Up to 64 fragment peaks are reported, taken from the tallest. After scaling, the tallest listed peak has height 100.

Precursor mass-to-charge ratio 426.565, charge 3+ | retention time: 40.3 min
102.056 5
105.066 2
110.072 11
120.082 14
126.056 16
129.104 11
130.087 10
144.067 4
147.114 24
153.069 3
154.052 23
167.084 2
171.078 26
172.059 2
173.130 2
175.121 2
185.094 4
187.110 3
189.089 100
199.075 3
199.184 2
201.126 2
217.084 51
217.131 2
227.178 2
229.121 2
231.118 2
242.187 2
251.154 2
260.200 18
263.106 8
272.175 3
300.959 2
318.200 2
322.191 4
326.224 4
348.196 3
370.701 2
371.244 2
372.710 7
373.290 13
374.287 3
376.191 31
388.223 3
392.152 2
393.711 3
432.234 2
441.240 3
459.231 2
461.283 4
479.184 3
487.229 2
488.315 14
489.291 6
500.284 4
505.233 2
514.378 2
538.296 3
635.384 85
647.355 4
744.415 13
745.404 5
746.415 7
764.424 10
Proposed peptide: DPALHPFEVPR
P(correct): 90%
Close rivals: none found
PTMs: none | Intensity explained: 13% | Cleavages seen: 8 of 10 | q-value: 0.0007 | From protein: DDB1- and CUL4-associated factor 13 (DCAF13, Q9NV06) | Protein's organism: Homo sapiens | Observed mass: 1276.673 Da | Peptide ends: one end was not made by the enzyme | Stretches of unproven order: P2-L4
Annotation: 102.06 = imm E, 110.07 = imm H, 120.08 = imm F, 175.12 = y1+, 185.09 = a2+, 272.18 = y2+, 371.24 = y3+, 372.71 = y6++, 388.22 = y10+++, 432.23 = y7-H2O++, 441.24 = y7++, 500.28 = y4+, 647.36 = y5+, 744.42 = y6+

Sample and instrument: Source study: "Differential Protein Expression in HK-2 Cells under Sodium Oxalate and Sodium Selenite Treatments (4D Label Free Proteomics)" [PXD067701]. The sample analysed here came from Homo sapiens. Protease: trypsin. For these measurements the instrument was Q Exactive and fragmentation was done by HCD.